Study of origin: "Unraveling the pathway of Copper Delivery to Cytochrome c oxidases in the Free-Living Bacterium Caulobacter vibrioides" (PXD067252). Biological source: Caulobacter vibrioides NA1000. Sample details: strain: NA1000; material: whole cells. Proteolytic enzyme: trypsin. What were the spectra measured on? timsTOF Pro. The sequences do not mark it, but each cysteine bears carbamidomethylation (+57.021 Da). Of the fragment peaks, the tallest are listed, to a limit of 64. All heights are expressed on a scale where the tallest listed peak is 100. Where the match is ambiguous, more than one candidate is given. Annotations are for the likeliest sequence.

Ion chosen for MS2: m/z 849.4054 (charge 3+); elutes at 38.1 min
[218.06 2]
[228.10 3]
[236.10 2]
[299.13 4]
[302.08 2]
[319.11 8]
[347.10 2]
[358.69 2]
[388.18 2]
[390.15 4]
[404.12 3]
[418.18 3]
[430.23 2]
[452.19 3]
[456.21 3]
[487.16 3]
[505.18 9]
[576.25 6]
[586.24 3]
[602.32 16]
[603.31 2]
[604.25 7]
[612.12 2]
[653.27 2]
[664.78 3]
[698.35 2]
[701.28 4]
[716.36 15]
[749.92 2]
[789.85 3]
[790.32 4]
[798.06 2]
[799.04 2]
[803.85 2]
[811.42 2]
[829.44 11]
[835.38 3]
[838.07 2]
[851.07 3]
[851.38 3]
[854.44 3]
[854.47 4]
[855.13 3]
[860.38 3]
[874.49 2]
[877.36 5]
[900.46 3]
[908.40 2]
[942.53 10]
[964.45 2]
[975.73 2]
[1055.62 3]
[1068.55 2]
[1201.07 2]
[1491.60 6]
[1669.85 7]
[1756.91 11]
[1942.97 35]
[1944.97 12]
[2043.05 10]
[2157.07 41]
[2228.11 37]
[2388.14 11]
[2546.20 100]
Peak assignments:
m/z 2546.20: parent
m/z 2157.07: y19
m/z 2228.11: y20
m/z 1942.97: y17
m/z 602.32: y6
m/z 716.36: y7
m/z 829.44: y8
m/z 2388.14: y21
m/z 1756.91: y16
m/z 942.53: y9
m/z 505.18: b5
m/z 319.11: b3
m/z 604.25: b6
m/z 1669.85: y15
m/z 576.25: a6
m/z 1491.60: b13
m/z 877.36: b8
m/z 790.32: b7
m/z 390.15: b4
m/z 487.16: b5-H2O
m/z 452.19: internal GEHQ
m/z 1055.62: y10
m/z 664.78: b12 2+
m/z 456.21: internal PGSDV
m/z 698.35: y7-H2O
m/z 964.45: b17-NH3 2+
m/z 430.23: y4-H2O
m/z 358.69: y7 2+
Peptide call: TGCADVWSGEHQYLIINPGSDVK [0.99]
Theoretical neutral mass: 2545.1907 Da | Cleavages seen: 13 of 22 | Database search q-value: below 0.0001 | Organism: Caulobacter vibrioides | Residues the ladder does not order: T1-G2, G9-Q12, P18-K23